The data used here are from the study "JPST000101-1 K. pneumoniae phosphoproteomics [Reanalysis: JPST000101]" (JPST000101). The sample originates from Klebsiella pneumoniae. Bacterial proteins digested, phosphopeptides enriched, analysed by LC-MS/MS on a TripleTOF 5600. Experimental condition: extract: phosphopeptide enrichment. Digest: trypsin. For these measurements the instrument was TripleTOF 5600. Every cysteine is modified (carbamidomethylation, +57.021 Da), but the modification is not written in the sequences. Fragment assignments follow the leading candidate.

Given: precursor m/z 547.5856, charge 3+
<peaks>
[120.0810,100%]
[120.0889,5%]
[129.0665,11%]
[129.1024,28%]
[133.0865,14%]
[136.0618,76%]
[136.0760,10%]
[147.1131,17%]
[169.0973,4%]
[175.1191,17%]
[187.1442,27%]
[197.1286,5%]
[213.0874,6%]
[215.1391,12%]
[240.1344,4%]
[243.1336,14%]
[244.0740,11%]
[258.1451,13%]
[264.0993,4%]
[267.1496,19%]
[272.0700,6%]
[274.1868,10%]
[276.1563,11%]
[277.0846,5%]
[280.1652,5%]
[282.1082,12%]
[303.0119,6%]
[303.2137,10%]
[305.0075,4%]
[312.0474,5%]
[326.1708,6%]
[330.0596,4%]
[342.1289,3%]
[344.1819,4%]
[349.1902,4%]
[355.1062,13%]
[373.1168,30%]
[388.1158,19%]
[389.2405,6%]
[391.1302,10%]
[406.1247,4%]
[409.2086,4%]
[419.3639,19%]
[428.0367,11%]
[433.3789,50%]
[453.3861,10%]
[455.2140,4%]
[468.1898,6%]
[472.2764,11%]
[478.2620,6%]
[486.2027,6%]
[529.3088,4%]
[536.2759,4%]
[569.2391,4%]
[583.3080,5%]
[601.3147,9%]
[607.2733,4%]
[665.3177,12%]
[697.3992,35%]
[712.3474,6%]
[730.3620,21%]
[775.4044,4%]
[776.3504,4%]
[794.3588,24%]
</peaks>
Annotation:
- y1-H2O, 129.1024
- y1, 147.1131
- y2-H2O, 258.1451
- b2-H2O, 272.0700
- y2, 276.1563
- b3-H2O, 373.1168
- y3, 389.2405
- b3, 391.1302
- y4-CH4SO, 472.2764
- b4-H2O, 486.2027
- y4, 536.2759
- y5, 665.3177
- y6-CH4SO, 730.3620
- y6-H2O, 776.3504
- y6, 794.3588
Proposed peptide: ECTLETLEEM(+15.99)LEK (0.99)
Mods: oxidation on M10
Formula: C67H113N15O28S2
Precursor error: +1.8 ppm
Order taken from the database: E1-T3, L4-L7